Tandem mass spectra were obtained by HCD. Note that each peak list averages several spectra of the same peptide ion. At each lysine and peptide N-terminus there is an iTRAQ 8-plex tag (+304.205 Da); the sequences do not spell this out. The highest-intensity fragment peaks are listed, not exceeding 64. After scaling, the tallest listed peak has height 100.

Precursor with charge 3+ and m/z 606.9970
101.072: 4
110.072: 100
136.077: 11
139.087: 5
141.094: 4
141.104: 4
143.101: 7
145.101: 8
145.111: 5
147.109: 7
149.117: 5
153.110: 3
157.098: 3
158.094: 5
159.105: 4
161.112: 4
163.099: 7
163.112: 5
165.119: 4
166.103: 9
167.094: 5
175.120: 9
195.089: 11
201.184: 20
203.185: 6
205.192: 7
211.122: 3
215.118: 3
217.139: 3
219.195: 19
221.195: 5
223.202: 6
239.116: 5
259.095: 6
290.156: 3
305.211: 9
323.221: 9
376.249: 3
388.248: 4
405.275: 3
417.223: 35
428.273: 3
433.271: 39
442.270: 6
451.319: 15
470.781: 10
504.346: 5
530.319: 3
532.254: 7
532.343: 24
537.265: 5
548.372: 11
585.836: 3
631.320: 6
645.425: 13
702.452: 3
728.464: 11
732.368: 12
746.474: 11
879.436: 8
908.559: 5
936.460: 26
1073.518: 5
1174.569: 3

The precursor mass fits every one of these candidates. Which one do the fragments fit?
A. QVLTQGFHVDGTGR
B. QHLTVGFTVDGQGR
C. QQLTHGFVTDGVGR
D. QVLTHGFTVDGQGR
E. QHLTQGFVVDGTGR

D: QVLTHGFTVDGQGR.

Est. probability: 99%
What each peak is: immonium Q 101.072 | immonium H 110.072 | y1-NH3 158.094 | internal HG-CO 167.094 | y1 175.120 | internal HG 195.089 | internal TH-CO 211.122 | y2-NH3 215.118 | internal TH 239.116 | cleaved tag 305.211 | a1 405.275 | y4 417.223 | b1 433.271 | b5²⁺ 442.270 | b6²⁺ 470.781 | a2 504.346 | y5 532.254 | b2 532.343 | y10²⁺ 537.265 | b8-H2O²⁺ 585.836 | y6 631.320 | b3 645.425 | b4-H2O 728.464 | y7 732.368 | b4 746.474 | y8 879.436 | y9 936.460 | y10 1073.518 | y11 1174.569